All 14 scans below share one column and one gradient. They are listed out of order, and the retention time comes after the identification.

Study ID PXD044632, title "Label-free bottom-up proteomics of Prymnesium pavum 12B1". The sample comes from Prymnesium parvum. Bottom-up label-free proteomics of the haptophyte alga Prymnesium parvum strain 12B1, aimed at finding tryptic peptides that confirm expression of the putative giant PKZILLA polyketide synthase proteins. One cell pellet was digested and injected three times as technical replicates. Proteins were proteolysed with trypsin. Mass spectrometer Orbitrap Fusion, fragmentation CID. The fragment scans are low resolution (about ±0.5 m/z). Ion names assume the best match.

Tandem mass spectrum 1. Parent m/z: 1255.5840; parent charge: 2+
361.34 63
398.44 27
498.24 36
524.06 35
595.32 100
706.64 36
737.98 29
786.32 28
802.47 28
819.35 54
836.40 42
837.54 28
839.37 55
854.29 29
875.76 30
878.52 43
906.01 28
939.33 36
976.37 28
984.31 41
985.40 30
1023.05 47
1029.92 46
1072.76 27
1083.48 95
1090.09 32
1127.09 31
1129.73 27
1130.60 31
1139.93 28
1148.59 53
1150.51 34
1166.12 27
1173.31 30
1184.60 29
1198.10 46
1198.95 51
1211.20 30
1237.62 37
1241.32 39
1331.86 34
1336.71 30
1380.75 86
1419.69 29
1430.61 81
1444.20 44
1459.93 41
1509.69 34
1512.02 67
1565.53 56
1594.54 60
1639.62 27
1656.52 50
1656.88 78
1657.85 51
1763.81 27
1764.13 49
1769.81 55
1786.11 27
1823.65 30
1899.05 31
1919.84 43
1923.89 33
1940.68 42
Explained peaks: 361.34 [y3]; 524.06 [y4]; 595.32 [y5]; 836.40 [y7]; 854.29 [b8]; 1130.60 [b10]; 1148.59 [y21 2+]; 1198.10 [y22 2+]; 1380.75 [y13]; 1509.69 [y14]; 1639.62 [y15-NH3]; 1656.88 [y15]; 1657.85 [y15 isotope]; 1769.81 [y16]; 1940.68 [y18]
Putative IDs: {"DVNLQGNLM[+15.9949]EGSGDDLQLAYDVK": "high"}
Retention time: 98.6 min

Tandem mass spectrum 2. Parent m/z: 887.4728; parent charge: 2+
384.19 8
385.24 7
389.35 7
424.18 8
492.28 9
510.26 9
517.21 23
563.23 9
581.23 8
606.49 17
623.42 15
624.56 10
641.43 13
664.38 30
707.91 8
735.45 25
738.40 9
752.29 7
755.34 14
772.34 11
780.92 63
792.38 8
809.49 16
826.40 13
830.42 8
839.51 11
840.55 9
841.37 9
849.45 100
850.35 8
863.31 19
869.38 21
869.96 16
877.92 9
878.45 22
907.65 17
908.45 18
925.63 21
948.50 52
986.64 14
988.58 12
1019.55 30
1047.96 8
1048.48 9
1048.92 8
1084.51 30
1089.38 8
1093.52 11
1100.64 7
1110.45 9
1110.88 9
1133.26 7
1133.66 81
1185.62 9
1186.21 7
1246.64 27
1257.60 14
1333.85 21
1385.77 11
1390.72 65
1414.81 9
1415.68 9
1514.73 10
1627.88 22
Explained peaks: 384.19 [b4]; 389.35 [y3]; 424.18 [b5-NH3]; 510.26 [b6-H2O]; 517.21 [y4]; 623.42 [b7-H2O]; 641.43 [b7]; 664.38 [y5]; 735.45 [y6]; 738.40 [b8-NH3]; 752.29 [y14 2+]; 755.34 [b8]; 780.92 [y15 2+]; 809.49 [b9-NH3]; 826.40 [b9]; 830.42 [y16 2+]; 849.45 [y7]; 850.35 [y7 isotope]; 878.45 [parent-H2O 2+]; 908.45 [b10-NH3]; 925.63 [b10]; 948.50 [y8]; 1019.55 [y9]; 1093.52 [b12-NH3]; 1110.45 [b12]; 1133.66 [y10]; 1246.64 [y11]; 1257.60 [b13]; 1333.85 [y12]; 1385.77 [b14]; 1390.72 [y13]; 1514.73 [b15]; 1627.88 [b16]
Putative IDs: {"NVGLGSLNAVNAFQEIK": "high"}
Retention time: 104.1 min

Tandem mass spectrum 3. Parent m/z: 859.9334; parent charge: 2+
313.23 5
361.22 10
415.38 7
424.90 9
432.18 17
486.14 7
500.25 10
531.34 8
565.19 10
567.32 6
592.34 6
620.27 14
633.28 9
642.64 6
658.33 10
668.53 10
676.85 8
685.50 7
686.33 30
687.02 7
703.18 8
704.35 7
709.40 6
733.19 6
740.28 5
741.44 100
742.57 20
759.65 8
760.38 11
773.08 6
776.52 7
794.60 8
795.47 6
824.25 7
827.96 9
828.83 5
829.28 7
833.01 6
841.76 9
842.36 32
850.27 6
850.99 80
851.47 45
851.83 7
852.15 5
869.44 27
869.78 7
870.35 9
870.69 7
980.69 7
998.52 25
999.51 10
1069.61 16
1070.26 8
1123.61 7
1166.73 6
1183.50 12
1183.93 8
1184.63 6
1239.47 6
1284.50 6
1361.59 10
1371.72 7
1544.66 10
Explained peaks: 361.22 [y3]; 432.18 [y4]; 500.25 [y9 2+]; 531.34 [y5]; 592.34 [y11 2+]; 633.28 [b6-NH3]; 686.33 [y13 2+]; 703.18 [b7-H2O]; 741.44 [y7]; 742.57 [y7 isotope]; 760.38 [y14 2+]; 850.27 [b8]; 850.99 [parent-H2O 2+]; 869.44 [y8]; 998.52 [y9]; 999.51 [y9 isotope]; 1069.61 [y10]; 1183.50 [y11]; 1371.72 [y13]; 1544.66 [b15]
Putative IDs: {"EAFSTNAEKPLVAADR": "high"}
Retention time: 54.8 min

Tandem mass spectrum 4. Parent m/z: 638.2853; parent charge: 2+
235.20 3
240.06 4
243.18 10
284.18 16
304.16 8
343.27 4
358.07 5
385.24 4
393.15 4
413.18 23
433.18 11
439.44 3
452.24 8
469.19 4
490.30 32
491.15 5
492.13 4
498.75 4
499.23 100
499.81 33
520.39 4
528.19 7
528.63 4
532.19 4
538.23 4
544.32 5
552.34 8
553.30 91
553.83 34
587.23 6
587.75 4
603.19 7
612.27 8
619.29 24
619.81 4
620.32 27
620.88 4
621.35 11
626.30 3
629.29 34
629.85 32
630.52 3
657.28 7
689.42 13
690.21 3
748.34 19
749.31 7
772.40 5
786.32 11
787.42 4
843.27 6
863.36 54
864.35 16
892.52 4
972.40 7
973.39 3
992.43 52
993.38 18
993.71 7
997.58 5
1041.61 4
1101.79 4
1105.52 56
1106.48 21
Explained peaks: 284.18 [b3]; 304.16 [y2]; 385.24 [a4]; 413.18 [b4]; 433.18 [y3]; 490.30 [y4]; 491.15 [y4 isotope]; 528.19 [b5]; 553.30 [y9 2+]; 619.29 [y5]; 629.29 [parent-H2O 2+]; 657.28 [b6]; 748.34 [y6]; 749.31 [y6 isotope]; 786.32 [b7]; 787.42 [b7 isotope]; 843.27 [b8]; 863.36 [y7]; 864.35 [y7 isotope]; 972.40 [b9]; 973.39 [b9 isotope]; 992.43 [y8]; 993.38 [y8 isotope]; 1105.52 [y9]; 1106.48 [y9 isotope]
Putative IDs: {"AVLEDEEGEER": "high"}
Retention time: 34.8 min

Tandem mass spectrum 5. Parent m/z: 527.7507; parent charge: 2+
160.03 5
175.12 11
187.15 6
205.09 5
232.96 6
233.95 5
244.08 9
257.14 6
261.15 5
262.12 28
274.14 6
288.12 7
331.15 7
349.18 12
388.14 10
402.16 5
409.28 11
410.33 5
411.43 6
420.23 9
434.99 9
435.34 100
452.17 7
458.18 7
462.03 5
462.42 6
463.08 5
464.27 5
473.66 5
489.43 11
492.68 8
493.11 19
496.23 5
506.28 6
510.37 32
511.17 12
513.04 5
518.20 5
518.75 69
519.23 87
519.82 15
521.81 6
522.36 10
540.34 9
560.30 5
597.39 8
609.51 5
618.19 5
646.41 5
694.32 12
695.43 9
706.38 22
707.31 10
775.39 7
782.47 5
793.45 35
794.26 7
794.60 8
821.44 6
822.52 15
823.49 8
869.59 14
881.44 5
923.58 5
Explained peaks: 175.12 [y1]; 244.08 [b2-H2O]; 262.12 [b2 or y2]; 331.15 [b3-H2O]; 349.18 [b3]; 409.28 [y3]; 519.23 [parent-H2O 2+]; 522.36 [y4]; 609.51 [y5]; 646.41 [b6]; 706.38 [y6]; 707.31 [y6 isotope]; 793.45 [y7]; 794.26 [y7 isotope]
Putative IDs: {"C[+57.0215]TSPSIFSR": "high"}
Retention time: 52.7 min

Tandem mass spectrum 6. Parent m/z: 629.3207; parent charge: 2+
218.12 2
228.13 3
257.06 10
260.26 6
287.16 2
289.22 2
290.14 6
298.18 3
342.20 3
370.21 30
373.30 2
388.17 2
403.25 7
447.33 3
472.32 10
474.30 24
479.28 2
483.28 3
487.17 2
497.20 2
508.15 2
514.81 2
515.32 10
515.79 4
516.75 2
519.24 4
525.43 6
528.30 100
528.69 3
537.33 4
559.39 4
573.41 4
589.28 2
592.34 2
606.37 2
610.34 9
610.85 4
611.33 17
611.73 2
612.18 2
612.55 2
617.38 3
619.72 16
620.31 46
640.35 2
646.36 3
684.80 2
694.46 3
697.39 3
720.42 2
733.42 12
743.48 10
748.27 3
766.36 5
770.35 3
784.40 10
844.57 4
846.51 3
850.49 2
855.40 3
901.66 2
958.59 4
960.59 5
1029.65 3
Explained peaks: 290.14 [y2]; 403.25 [y3]; 474.30 [y4]; 497.20 [b6-H2O]; 515.32 [b6]; 528.30 [y11 2+]; 573.41 [y5]; 610.34 [b7-H2O]; 611.33 [b7-NH3]; 620.31 [parent-H2O 2+]; 743.48 [y7]; 766.36 [b9-H2O]; 784.40 [b9]; 844.57 [y8]; 855.40 [b10]; 958.59 [y10]
Putative IDs: {"DSPGGTLGVAIDR": "high"}
Retention time: 67.0 min

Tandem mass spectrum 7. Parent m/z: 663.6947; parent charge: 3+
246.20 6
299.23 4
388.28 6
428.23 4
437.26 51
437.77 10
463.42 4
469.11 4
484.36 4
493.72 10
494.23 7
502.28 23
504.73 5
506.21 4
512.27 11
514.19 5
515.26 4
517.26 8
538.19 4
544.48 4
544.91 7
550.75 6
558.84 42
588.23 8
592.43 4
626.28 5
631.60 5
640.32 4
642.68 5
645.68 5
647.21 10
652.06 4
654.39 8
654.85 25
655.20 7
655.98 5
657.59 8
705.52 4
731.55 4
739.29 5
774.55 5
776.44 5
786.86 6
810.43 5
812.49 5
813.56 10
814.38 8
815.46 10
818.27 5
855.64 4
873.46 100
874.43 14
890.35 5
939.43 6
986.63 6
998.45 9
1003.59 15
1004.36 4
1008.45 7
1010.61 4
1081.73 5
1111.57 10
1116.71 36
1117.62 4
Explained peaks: 437.26 [y7 2+]; 502.28 [b9 2+]; 558.84 [b10 2+]; 647.21 [y5]; 705.52 [b6]; 776.44 [y6]; 873.46 [y7]; 874.43 [y7 isotope]; 1003.59 [b9]; 1116.71 [b10]; 1117.62 [b10 isotope]
Putative IDs: {"LPLHPFIGQLPETELER": "high"}
Retention time: 94.6 min

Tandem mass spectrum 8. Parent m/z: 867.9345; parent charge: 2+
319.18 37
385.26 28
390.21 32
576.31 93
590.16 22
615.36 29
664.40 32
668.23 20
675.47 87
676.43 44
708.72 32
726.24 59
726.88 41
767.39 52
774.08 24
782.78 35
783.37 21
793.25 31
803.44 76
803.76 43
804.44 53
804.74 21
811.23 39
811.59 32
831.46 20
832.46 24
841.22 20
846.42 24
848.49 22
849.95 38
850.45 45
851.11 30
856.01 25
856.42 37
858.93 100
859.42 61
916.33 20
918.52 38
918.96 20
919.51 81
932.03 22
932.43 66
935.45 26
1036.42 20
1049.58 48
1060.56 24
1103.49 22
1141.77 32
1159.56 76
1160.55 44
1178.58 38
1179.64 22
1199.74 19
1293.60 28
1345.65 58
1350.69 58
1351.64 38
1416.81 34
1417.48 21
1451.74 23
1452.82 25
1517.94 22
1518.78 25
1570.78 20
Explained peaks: 319.18 [y3]; 385.26 [b4]; 390.21 [y4]; 576.31 [y5]; 668.23 [b7-H2O]; 675.47 [y6]; 676.43 [y6 isotope]; 774.08 [y14-H2O 2+]; 783.37 [y14 2+]; 803.44 [y7]; 811.59 [y15 2+]; 858.93 [parent-H2O 2+]; 918.52 [y8]; 932.43 [b9]; 1049.58 [y9]; 1060.56 [b10]; 1159.56 [b11]; 1160.55 [b11 isotope]; 1178.58 [y10]; 1179.64 [y10 isotope]; 1293.60 [y11]; 1345.65 [b12]; 1350.69 [y12]; 1351.64 [y12 isotope]; 1416.81 [b13]; 1451.74 [y13]; 1452.82 [y13 isotope]; 1570.78 [b15-H2O]
Putative IDs: {"LGITGDEMDKVWATAK": "high"}
Retention time: 87.7 min

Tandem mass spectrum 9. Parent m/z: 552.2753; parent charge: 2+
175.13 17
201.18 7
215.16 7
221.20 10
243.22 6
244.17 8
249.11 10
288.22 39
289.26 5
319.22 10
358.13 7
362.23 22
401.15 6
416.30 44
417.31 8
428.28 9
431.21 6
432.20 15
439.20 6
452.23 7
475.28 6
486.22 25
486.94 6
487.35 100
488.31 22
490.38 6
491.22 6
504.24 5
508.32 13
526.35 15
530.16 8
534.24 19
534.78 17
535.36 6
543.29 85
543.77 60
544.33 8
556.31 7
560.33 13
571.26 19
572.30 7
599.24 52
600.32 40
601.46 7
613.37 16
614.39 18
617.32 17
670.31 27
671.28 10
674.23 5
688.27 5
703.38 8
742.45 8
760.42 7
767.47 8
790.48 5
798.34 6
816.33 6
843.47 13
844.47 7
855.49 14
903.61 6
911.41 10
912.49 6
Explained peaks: 175.13 [y1]; 243.22 [b2-H2O]; 288.22 [y2]; 358.13 [b3-H2O]; 416.30 [y3]; 417.31 [y3 isotope]; 486.22 [b4-H2O]; 487.35 [y4]; 488.31 [y4 isotope]; 504.24 [b4]; 543.29 [parent-H2O 2+]; 599.24 [b5-H2O]; 617.32 [b5]; 670.31 [b6-H2O]; 688.27 [b6]; 798.34 [b7-H2O]; 816.33 [b7]; 843.47 [y7]; 844.47 [y7 isotope]; 911.41 [b8-H2O]
Putative IDs: {"EMDQIAQLR": "high"}
Retention time: 60.7 min

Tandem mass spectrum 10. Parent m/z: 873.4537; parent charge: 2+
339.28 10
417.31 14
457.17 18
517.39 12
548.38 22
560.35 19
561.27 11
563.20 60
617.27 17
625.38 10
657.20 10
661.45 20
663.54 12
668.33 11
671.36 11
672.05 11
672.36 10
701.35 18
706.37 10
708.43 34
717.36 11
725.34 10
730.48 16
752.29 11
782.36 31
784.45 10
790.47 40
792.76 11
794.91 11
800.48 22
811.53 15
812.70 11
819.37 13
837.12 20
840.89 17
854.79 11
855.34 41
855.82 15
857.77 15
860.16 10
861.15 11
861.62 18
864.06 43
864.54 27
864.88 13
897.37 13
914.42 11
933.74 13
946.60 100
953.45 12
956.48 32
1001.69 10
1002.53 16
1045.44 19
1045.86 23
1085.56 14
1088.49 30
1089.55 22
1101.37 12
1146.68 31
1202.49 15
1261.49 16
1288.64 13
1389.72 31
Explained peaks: 339.28 [b4-H2O]; 548.38 [y5]; 661.45 [y6]; 701.35 [b7]; 790.47 [y7]; 800.48 [b8]; 864.06 [parent-H2O 2+]; 946.60 [y9]; 956.48 [b10]; 1085.56 [b11]; 1146.68 [y11]; 1389.72 [y13]
Putative IDs: {"VGTVQDTVGVELC[+57.0215]GALK": "high"}
Retention time: 91.8 min

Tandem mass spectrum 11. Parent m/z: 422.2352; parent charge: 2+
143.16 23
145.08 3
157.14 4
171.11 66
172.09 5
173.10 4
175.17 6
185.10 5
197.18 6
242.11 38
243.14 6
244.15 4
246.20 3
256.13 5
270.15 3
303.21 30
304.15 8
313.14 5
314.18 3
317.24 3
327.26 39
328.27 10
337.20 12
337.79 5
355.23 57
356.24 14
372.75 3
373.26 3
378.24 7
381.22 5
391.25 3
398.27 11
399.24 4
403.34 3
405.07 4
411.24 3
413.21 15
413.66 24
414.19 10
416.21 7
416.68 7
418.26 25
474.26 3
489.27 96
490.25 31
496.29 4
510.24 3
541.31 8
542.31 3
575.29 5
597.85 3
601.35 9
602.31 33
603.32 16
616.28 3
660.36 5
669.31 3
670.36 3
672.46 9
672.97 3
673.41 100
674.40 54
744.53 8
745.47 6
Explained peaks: 143.16 [a2]; 157.14 [y1-H2O]; 171.11 [b2]; 175.17 [y1]; 242.11 [b3]; 246.20 [y2]; 303.21 [y3]; 337.20 [b4-H2O or y7 2+]; 355.23 [b4]; 356.24 [b4 isotope]; 398.27 [a5]; 413.21 [parent-H2O 2+]; 418.26 [y4]; 489.27 [y5]; 490.25 [y5 isotope]; 541.31 [b6]; 542.31 [b6 isotope]; 602.31 [y6]; 603.32 [y6 isotope]; 669.31 [b8]; 673.41 [y7]; 674.40 [y7 isotope]
Putative IDs: {"VAALADGAR": "high"}
Retention time: 21.9 min

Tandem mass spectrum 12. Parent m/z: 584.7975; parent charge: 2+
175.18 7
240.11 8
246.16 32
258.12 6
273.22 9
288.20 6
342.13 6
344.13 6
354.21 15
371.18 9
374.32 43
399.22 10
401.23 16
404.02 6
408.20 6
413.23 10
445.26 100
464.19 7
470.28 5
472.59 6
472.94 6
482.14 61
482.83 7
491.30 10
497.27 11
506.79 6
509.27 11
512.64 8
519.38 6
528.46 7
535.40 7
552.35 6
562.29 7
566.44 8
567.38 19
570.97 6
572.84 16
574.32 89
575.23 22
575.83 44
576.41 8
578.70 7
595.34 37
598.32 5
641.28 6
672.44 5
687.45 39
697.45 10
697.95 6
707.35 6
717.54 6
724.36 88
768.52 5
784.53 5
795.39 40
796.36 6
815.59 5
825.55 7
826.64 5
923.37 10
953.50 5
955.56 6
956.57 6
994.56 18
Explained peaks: 175.18 [y1]; 246.16 [y2]; 354.21 [b3]; 374.32 [y3]; 399.22 [y7-H2O 2+]; 408.20 [y7 2+]; 445.26 [y4]; 464.19 [b4-H2O]; 472.94 [y8 2+]; 482.14 [b4]; 574.32 [y5]; 575.23 [y5 isotope]; 575.83 [parent-H2O 2+]; 595.34 [b5]; 687.45 [y6]; 707.35 [b6-NH3]; 724.36 [b6]; 795.39 [b7]; 796.36 [b7 isotope]; 815.59 [y7]; 923.37 [b8]; 994.56 [b9]
Putative IDs: {"[-17.0265]-QLEQLEAQAR": "high"}
Retention time: 86.1 min

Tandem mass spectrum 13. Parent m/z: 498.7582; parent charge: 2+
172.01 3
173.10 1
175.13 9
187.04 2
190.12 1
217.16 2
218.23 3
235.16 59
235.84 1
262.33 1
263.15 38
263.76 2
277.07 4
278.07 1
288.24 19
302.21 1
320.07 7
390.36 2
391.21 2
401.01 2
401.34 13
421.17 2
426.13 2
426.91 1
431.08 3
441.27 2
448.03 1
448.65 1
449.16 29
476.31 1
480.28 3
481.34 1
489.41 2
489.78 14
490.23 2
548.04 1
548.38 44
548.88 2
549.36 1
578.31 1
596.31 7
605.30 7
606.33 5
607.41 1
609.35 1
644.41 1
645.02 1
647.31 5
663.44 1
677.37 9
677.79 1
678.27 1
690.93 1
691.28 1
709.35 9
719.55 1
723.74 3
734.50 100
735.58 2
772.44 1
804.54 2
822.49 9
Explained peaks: 175.13 [y1]; 235.16 [a2]; 263.15 [b2]; 288.24 [y2]; 320.07 [b3]; 401.34 [y3]; 441.27 [y7 2+]; 449.16 [b4]; 489.78 [parent-H2O 2+]; 548.38 [y4]; 596.31 [b5]; 677.37 [y5]; 709.35 [b6]; 734.50 [y6]; 735.58 [y6 isotope]; 804.54 [b7-H2O]; 822.49 [b7]
Putative IDs: {"DFGEFILR": "high"}
Retention time: 99.8 min

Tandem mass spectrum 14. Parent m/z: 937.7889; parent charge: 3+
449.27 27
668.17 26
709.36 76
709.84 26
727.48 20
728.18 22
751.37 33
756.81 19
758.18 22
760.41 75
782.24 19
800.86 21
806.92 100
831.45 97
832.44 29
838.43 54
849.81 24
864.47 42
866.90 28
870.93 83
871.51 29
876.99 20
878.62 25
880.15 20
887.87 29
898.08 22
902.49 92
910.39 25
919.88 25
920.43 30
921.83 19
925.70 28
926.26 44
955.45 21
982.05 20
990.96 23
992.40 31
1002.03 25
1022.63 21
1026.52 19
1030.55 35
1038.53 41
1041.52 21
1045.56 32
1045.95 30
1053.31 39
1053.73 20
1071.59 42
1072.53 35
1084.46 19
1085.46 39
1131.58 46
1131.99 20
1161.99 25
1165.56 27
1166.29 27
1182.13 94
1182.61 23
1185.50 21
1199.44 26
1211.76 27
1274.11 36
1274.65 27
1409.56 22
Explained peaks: 449.27 [b4]; 760.41 [y8]; 806.92 [y16 2+]; 831.45 [y9]; 832.44 [y9 isotope]; 849.81 [y25 3+]; 870.93 [y17 2+]; 902.49 [y10]; 920.43 [y18 2+]; 955.45 [b17 2+]; 982.05 [b18-H2O 2+]; 990.96 [b18 2+]; 1002.03 [y19 2+]; 1026.52 [b19 2+]; 1030.55 [y11]; 1045.56 [y20 2+]; 1071.59 [b10]; 1072.53 [b10 isotope]; 1131.58 [y22 2+]; 1182.13 [y23 2+]; 1274.11 [y25 2+]
Putative IDs: {"TYLATGDSYVKPLDEQQAADAADALGK": "high"}
Retention time: 89.2 min